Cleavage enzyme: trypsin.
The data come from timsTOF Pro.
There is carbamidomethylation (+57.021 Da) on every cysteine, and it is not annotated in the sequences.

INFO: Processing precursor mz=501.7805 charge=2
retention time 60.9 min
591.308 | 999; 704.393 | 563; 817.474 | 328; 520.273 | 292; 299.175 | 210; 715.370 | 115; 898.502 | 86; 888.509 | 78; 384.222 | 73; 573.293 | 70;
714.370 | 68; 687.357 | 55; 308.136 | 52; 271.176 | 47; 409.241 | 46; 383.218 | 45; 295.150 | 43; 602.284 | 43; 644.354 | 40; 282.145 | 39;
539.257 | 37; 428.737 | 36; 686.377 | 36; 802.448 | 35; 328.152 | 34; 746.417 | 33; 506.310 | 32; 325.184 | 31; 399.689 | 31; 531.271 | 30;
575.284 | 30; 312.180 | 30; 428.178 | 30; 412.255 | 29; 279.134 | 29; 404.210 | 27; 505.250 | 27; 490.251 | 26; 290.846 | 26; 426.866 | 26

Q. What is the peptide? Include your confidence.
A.
1) NALIAHAHR: almost certain

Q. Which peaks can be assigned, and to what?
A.
312.180  y(2)+
383.218  y(3)+
520.273  y(4)+
591.308  y(5)+
704.393  y(6)+
817.474  y(7)+
409.241  y(7)++
888.509  y(8)+
299.175  b(3)+
412.255  b(4)+
295.150  y(2)-NH3+
687.357  y(6)-NH3+
282.145  b(3)-NH3+
271.176  a(3)+

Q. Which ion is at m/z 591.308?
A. That peak, m/z 591.308, is y(5)+: the last 5 residues (AHAHR), charge 1+.